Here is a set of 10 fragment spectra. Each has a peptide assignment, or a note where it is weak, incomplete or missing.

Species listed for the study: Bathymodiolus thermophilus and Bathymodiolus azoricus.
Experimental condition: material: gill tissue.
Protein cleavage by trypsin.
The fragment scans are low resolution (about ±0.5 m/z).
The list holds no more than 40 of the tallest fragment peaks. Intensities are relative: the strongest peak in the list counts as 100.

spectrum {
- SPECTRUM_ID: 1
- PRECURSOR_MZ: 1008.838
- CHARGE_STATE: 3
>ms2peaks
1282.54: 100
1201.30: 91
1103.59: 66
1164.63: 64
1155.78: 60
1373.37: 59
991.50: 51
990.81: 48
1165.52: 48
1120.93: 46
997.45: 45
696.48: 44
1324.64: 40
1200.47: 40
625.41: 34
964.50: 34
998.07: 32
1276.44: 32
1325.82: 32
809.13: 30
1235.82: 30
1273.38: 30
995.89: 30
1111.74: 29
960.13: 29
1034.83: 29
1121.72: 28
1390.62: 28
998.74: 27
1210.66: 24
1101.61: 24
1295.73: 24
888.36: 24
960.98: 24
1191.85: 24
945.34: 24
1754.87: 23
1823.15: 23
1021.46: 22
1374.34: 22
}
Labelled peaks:
625.41 y5
696.48 y6
997.45 y9
1111.74 y22-H2O^2+
1120.93 y22^2+
1191.85 b26-H2O^2+ or y11-H2O
1200.47 b26^2+
1273.38 b27-H2O^2+
1282.54 b27^2+
1324.64 y12
1373.37 b29-H2O^2+
Peptide candidates:
1) AGQVAASLSGAVSDGTSLQDVIDSVAYSIDK - 60%
2) anything else - 40%

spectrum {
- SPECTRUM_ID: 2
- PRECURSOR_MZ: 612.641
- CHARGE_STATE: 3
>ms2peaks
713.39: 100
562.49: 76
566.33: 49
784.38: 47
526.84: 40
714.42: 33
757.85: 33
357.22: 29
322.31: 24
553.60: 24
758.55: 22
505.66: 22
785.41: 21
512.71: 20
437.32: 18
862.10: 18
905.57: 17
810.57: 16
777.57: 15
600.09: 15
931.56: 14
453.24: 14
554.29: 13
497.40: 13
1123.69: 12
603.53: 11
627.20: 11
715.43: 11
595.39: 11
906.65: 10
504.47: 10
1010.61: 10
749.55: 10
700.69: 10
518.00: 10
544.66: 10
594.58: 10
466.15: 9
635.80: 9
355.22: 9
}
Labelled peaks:
322.31 y2
357.22 y5^2+
437.32 y3
453.24 b8^2+
518.00 b9-H2O^2+
526.84 b9^2+
553.60 b10-H2O^2+
562.49 b10^2+
566.33 y4
635.80 b11^2+
700.69 b12^2+
713.39 y5
714.42 y5 iso1
757.85 b13^2+
777.57 b7
784.38 y6
785.41 y6 iso1
862.10 y14^2+
905.57 b8
906.65 b8 iso1
931.56 y7
1123.69 b10
Peptide candidates:
1) LGILHQDQFAFEDFR - 99%
Formula: C85H122N22O24
Cleavages seen: 8 of 14

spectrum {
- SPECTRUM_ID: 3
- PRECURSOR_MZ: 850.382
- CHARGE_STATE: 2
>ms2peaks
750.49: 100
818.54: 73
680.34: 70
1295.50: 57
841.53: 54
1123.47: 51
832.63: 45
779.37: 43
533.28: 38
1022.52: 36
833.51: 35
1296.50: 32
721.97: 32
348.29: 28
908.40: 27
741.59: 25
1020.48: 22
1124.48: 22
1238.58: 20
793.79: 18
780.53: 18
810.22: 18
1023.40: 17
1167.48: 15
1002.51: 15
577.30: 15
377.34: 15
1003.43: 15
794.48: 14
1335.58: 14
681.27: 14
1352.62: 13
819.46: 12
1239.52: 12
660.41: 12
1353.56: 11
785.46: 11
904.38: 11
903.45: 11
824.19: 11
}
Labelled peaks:
348.29 y3
533.28 y5
577.30 b6
660.41 b7-H2O
680.34 y6
681.27 y6 iso1
721.97 y13^2+
750.49 y14^2+
779.37 y7
780.53 y7 iso1
793.79 y15^2+
841.53 prec-H2O^2+
903.45 b9-H2O
904.38 b9-NH3
908.40 y8
1002.51 b10-H2O
1020.48 b10
1022.52 y9
1023.40 y9 iso1
1123.47 y10
1124.48 y10 iso1
1167.48 b11
1238.58 y11
1239.52 y11 iso1
1295.50 y12
1296.50 y12 iso1
1335.58 b13-NH3
1352.62 b13
1353.56 b13 iso1
Peptide candidates:
1) LSGFGDTNEVM[+15.9949]NASNK - 99%
Formula: C69H110N20O28S
Cleavages seen: 12 of 15

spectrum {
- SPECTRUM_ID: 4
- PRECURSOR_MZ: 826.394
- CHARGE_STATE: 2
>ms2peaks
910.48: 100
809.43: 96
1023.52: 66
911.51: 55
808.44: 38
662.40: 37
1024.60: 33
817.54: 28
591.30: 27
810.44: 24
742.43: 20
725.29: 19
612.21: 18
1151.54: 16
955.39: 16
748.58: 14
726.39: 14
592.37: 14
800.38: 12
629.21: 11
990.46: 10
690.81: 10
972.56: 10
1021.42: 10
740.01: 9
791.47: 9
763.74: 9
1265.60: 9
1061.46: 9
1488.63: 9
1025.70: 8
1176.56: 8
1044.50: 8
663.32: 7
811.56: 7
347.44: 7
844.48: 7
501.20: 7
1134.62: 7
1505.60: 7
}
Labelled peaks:
501.20 b5
591.30 y5
592.37 y5 iso1
612.21 b6-NH3
629.21 b6
662.40 y6
663.32 y6 iso1
690.81 y12^2+
725.29 b7-NH3
742.43 b7
748.58 y13^2+
791.47 y7-H2O
809.43 y7
810.44 y7 iso1
817.54 prec-H2O^2+
910.48 y8
911.51 y8 iso1
972.56 b9-H2O
990.46 b9
1023.52 y9
1024.60 y9 iso1
1044.50 b10-NH3
1061.46 b10
1134.62 y10-NH3
1151.54 y10
1176.56 b11
1265.60 y11
1488.63 b14-NH3
1505.60 b14
Peptide candidates:
1) GVDDNQLTFADETVK - 99%
Formula: C70H110N18O28
Cleavages seen: 11 of 14

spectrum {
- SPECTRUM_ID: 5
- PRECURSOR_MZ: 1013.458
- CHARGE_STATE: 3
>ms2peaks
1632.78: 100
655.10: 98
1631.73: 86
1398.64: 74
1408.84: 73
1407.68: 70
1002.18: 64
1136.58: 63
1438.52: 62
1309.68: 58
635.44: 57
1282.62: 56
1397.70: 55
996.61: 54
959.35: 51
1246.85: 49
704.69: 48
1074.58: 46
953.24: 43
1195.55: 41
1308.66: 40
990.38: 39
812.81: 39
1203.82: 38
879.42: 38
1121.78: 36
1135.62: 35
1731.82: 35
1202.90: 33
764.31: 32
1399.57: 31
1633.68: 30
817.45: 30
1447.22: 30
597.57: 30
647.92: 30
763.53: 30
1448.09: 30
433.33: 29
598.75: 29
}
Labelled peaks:
433.33 y4
635.44 y6
655.10 b12^2+
704.69 b13^2+
764.31 y7
1135.62 y10
1195.55 b11
1202.90 b21^2+
1282.62 y11
1308.66 b12
1397.70 y12
1407.68 b13
1408.84 b13 iso1
1631.73 y14
1632.78 y14 iso1
Peptide candidates:
1) VETQHLSNDGNIVSFDFQDQESDGTQK - 90%
Formula: C127H192N36O51
Cleavages seen: 9 of 26

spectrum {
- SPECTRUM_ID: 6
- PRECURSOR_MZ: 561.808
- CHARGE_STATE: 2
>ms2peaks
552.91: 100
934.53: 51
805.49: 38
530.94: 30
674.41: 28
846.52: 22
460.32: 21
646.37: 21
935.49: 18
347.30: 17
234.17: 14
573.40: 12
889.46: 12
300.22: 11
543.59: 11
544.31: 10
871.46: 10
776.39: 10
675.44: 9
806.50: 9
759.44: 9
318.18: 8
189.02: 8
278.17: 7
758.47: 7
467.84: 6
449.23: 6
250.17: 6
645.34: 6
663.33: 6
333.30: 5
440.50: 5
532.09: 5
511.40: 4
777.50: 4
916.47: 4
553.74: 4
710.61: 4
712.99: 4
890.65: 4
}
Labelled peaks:
189.02 b2
234.17 y2
278.17 y5-H2O^2+
300.22 b3-H2O
318.18 b3
347.30 y3
449.23 b4
460.32 y4
467.84 y8^2+
511.40 y9^2+
552.91 prec-H2O^2+
573.40 y5
645.34 b6-H2O
663.33 b6
674.41 y6
675.44 y6 iso1
758.47 b7-H2O
776.39 b7
777.50 b7 iso1
805.49 y7
806.50 y7 iso1
871.46 b8-H2O
889.46 b8
890.65 b8 iso1
916.47 y8-H2O
934.53 y8
935.49 y8 iso1
Peptide candidates:
1) TSEMTLLISK - 99%
Formula: C48H87N11O17S
Cleavages seen: 8 of 9

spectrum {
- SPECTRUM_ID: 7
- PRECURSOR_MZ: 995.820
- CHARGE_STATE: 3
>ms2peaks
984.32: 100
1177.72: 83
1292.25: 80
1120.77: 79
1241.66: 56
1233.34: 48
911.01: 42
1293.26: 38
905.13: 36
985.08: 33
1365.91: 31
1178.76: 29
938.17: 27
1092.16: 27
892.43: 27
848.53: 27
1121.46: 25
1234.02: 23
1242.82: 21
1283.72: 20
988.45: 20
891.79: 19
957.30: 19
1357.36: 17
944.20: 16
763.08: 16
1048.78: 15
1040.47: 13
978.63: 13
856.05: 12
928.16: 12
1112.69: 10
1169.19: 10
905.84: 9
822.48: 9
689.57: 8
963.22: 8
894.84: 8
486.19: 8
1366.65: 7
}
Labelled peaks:
486.19 b5-H2O
689.57 y13^2+
763.08 y14^2+
848.53 y16^2+
892.43 y17^2+
911.01 y26^3+
984.32 y19^2+
988.45 y10
1048.78 y20^2+
1120.77 y22^2+
1177.72 y23^2+
1241.66 y24^2+
1292.25 y25^2+
1365.91 y26^2+
Peptide candidates:
1) VGVFTQNGSQNASGNFFNKPSTNVNASAK - 90%
Formula: C128H197N39O44
Cleavages seen: 12 of 28

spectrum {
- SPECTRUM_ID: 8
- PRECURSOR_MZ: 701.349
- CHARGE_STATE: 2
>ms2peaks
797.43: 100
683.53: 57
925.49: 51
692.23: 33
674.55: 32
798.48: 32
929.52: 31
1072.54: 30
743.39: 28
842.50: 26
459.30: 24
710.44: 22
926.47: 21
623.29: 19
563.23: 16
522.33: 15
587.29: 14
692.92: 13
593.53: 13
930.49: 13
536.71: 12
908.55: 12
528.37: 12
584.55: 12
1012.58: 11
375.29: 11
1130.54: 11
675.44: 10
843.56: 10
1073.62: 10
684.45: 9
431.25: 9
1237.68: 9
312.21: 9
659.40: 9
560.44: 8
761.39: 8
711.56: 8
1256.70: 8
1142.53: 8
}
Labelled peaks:
312.21 b3-H2O
375.29 y3
459.30 b4-H2O
522.33 y4
536.71 y9^2+
587.29 b5-H2O
593.53 y10^2+
623.29 y5
692.23 prec-H2O^2+
710.44 y6
711.56 y6 iso1
761.39 b7-H2O
797.43 y7
798.48 y7 iso1
908.55 y8-NH3
925.49 y8
926.47 y8 iso1
1072.54 y9
1073.62 y9 iso1
1142.53 b10
1237.68 b11-H2O
Peptide candidates:
1) ESLFQSSTFDIK - 99%
Formula: C63H96N14O22
Cleavages seen: 9 of 11

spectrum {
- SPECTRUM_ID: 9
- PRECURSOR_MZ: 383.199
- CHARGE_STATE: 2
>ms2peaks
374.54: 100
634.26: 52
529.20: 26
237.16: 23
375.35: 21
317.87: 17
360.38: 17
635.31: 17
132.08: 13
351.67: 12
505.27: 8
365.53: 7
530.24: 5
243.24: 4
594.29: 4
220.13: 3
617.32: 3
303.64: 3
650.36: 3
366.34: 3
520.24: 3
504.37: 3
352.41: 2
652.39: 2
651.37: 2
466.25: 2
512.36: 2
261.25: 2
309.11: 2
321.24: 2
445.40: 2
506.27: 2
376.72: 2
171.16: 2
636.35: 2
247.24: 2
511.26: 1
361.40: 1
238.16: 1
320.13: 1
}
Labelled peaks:
132.08 y1
220.13 b2-NH3
237.16 b2
261.25 y2
317.87 b6^2+
374.54 prec-H2O^2+
505.27 b5
506.27 b5 iso1
529.20 y5
530.24 y5 iso1
617.32 b6-NH3
634.26 b6
635.31 b6 iso1
Peptide candidates:
1) VHPGNEI - 90%
Formula: C33H52N10O11
Cleavages seen: 3 of 6

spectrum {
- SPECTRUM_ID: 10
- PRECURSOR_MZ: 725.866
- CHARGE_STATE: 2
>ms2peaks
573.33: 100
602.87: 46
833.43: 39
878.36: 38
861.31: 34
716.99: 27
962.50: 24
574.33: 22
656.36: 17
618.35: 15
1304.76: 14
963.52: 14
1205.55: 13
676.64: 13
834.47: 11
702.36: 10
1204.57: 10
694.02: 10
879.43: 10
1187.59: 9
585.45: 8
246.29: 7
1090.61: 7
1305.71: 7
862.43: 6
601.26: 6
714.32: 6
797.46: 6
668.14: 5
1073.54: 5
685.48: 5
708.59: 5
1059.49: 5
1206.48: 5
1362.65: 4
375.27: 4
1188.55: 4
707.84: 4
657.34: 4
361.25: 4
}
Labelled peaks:
246.29 y2
361.25 b3
375.27 y3
573.33 y5
574.33 y5 iso1
601.26 b5-NH3
602.87 y10^2+
618.35 b5
676.64 y11^2+
702.36 y6-H2O
714.32 b6-NH3
716.99 prec-H2O^2+
833.43 y7
834.47 y7 iso1
861.31 b7-NH3
862.43 b7-NH3 iso1
878.36 b7
879.43 b7 iso1
962.50 y8
963.52 y8 iso1
1059.49 b9-NH3
1073.54 y9-NH3
1090.61 y9
1187.59 b10-H2O or y10-NH3
1204.57 y10
1205.55 b10
1206.48 b10 iso1
1304.76 b11
1305.71 b11 iso1
Peptide candidates:
1) VFNQELM[+15.9949]PTEVK - 99%
Formula: C64H103N15O21S
Cleavages seen: 9 of 11